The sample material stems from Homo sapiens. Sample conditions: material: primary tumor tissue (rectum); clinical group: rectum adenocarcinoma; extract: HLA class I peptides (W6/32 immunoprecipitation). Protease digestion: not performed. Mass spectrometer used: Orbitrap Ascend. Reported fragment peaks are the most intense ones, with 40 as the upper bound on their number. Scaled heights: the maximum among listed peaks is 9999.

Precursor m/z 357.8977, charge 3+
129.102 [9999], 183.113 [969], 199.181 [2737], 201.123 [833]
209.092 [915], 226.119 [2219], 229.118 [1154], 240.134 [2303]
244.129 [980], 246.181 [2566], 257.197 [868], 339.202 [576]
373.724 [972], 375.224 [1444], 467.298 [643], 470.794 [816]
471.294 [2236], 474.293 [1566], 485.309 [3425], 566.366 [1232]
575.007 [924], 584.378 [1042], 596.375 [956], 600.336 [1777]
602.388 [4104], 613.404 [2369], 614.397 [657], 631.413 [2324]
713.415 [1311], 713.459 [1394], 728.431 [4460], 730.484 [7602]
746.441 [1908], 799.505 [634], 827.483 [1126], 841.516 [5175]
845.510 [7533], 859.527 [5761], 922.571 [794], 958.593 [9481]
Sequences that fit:
1. ILDKKVEKV	confident, 99%
Mods: none
Calculated monoisotopic mass: 1070.6699 Da
Share of listed intensity explained: 50%
Cleavages seen: 7 of 8
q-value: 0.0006
Residues whose order the peaks leave open: K8-V9
Fragment assignments:
129.102 [9999] [?], 183.113 [969] [?], 199.181 [2737] [a2], 201.123 [833] [int. LD-CO]
209.092 [915] [?], 226.119 [2219] [?], 229.118 [1154] [int. LD], 240.134 [2303] [?]
244.129 [980] [int. DK], 246.181 [2566] [y2], 257.197 [868] [int. KK], 339.202 [576] [?]
373.724 [972] [?], 375.224 [1444] [y3], 467.298 [643] [?], 470.794 [816] [y8-H2O++]
471.294 [2236] [int. DKKV], 474.293 [1566] [y4], 485.309 [3425] [int. LDKK], 566.366 [1232] [?]
575.007 [924] [?], 584.378 [1042] [y5-H2O], 596.375 [956] [?], 600.336 [1777] [?]
602.388 [4104] [y5], 613.404 [2369] [?], 614.397 [657] [?], 631.413 [2324] [?]
713.415 [1311] [?], 713.459 [1394] [y6-NH3], 728.431 [4460] [?], 730.484 [7602] [y6]
746.441 [1908] [?], 799.505 [634] [?], 827.483 [1126] [?], 841.516 [5175] [?]
845.510 [7533] [y7], 859.527 [5761] [?], 922.571 [794] [?], 958.593 [9481] [y8]